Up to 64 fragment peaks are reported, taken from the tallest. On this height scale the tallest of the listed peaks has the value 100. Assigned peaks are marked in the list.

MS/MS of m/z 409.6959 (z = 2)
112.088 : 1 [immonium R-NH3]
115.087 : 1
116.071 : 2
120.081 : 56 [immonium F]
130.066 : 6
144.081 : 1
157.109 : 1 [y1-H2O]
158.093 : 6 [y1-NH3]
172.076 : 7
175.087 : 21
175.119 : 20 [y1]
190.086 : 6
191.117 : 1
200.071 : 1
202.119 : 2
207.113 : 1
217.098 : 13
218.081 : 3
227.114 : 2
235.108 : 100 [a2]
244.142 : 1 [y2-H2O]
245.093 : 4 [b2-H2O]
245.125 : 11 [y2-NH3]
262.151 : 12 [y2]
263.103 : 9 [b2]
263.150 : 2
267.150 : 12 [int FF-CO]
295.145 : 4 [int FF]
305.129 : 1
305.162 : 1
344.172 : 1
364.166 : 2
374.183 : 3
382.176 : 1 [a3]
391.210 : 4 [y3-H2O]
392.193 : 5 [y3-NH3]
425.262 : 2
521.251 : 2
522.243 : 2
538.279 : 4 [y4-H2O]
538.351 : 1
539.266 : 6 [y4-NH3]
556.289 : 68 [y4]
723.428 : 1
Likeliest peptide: DFFFSR
Match confidence: moderate

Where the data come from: The origin of the sample is Homo sapiens. The sample was digested using trypsin. The fragmentation method was HCD.